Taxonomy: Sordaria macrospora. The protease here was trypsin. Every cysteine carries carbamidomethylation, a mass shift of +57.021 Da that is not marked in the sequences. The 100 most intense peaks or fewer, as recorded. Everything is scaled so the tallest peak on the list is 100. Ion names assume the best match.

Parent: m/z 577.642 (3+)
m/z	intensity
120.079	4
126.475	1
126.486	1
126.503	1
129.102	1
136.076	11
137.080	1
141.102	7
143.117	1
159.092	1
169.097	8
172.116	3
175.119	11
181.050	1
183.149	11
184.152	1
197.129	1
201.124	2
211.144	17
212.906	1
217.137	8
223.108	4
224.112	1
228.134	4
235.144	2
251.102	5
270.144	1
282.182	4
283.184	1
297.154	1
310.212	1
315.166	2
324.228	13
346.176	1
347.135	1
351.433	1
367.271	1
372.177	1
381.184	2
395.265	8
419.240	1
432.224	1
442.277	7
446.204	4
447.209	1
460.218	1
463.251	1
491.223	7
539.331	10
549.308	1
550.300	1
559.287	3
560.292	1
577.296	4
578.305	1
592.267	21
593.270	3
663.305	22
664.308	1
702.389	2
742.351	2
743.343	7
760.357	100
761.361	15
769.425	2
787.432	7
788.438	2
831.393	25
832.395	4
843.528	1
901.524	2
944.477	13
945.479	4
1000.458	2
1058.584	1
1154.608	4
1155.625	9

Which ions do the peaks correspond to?
ion	m/z
y(1) +R	175.119
y(4) +SND	491.223
y(5) +T	592.267
y(6) +A	663.305
y(7) +P	760.357
y(8) +A	831.393
y(9) +I	944.477
y(11) +PL	1154.608
b(3) +GGL	228.134
b(4) +S	315.166
b(8)	787.432
y(7)-H2O	742.351
b(4)-H2O	297.154
b(5)-H2O	460.218
b(6)-H2O	559.287
b(8)-H2O	769.425
internal AP-CO	141.102
internal AP	169.097
internal PL-CO	183.149
internal VP	197.129
internal LS	201.124
internal PL	211.144
internal SY-CO	223.108
internal SY	251.102
internal PAT	270.144
internal IAP	282.182
internal VPL	310.212
internal PLI	324.228
internal PLIA	395.265
internal LSYV	463.251
imm(Y)	136.076
imm(Y) 13C	137.080
internal PL-CO 13C	184.152
internal SY-CO 13C	224.112
internal IAP 13C	283.184
b(6)-H2O 13C	560.292
y(5) 13C	593.270
y(6) 13C	664.308
y(7) 13C	761.361
b(8) 13C	788.438
y(8) 13C	832.395
y(9) 13C	945.479

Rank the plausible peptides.
* GGLSYVPLIAPATSNDR, 0.99

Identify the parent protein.
Tryptophan synthase (SMACR_08139, A0A8S8ZDN7), residues 146 to 162.